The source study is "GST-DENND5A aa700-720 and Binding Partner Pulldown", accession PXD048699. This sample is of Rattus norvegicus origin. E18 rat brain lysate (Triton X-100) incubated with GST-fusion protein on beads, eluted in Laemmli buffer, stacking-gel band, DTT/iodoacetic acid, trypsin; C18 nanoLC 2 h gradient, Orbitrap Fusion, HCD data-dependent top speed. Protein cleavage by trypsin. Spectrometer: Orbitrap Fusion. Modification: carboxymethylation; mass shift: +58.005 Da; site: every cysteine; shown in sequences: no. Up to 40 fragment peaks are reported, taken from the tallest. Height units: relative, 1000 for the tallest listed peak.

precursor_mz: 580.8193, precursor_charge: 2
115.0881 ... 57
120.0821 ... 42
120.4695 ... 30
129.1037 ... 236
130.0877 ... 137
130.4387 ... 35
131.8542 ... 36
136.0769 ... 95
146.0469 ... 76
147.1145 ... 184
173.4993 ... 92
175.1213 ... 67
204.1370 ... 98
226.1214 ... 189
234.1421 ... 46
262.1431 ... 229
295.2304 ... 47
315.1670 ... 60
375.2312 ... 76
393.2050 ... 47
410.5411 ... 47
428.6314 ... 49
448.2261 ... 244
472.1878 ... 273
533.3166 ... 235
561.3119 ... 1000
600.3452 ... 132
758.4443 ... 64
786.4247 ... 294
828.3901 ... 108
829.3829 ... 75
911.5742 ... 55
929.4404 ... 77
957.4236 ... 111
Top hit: unassigned